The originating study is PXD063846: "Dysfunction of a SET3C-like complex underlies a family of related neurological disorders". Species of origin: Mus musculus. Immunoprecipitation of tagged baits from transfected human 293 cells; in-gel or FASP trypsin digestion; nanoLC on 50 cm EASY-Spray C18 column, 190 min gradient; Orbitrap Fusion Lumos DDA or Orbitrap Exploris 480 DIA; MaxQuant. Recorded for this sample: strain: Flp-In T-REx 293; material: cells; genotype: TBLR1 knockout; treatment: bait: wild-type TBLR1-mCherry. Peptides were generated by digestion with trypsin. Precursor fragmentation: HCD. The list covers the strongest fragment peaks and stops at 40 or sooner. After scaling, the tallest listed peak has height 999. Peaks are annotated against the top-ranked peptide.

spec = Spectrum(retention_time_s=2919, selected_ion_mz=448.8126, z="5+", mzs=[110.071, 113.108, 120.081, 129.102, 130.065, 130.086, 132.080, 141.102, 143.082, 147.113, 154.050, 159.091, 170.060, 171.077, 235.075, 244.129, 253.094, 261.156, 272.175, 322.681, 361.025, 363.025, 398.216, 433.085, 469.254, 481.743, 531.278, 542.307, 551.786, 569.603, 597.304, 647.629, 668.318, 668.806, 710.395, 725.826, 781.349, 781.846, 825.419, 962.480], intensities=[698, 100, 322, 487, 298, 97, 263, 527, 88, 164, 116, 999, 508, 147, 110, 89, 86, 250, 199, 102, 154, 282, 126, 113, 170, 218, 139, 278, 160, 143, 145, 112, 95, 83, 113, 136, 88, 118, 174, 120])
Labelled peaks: y(1) +K = 147.113 | y(2) +N = 261.156 | y(3) +H = 398.216 | y(4) +A = 469.254 | y(5) +Q = 597.304 | y(6) +L = 710.395 | y(7) +D = 825.419 | y(8) +H = 962.480 | y(8)(2+) = 481.743 | y(9)(2+) +V = 531.278 | y(11)(2+) +NC[Carbamidomethyl] = 668.318 | y(12)(2+) +D = 725.826 | y(14)(3+) +KQ = 569.603 | y(16)(3+) +SM[Oxidation] = 647.629 | y(1)-H2O = 129.102 | y(1)-NH3 = 130.086 | y(2)-NH3 = 244.129 | y(13)-NH3(2+) = 781.349 | a(2) = 272.175 | internal-SM[Oxidation] = 235.075 | internal-HD = 253.094 | H immonium = 110.071 | W immonium = 159.091 | y(13)-NH3(2+) 13C = 781.846
Proposed peptide: IWSM[Oxidation]KQDNC[Carbamidomethyl]VHDLQAHNK - almost certain
Modifications: oxidation on M4 and carbamidomethylation on C9 | Theoretical neutral mass: 2239.0263 Da | Explained intensity: 59% | Bonds covered: 13 of 17 | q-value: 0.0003 | Protein match: F-box-like/WD repeat-containing protein TBL1XR1 (Tbl1xr1, Q8BHJ5) | Residues: 375-392 | Measured neutral mass: 2239.027 Da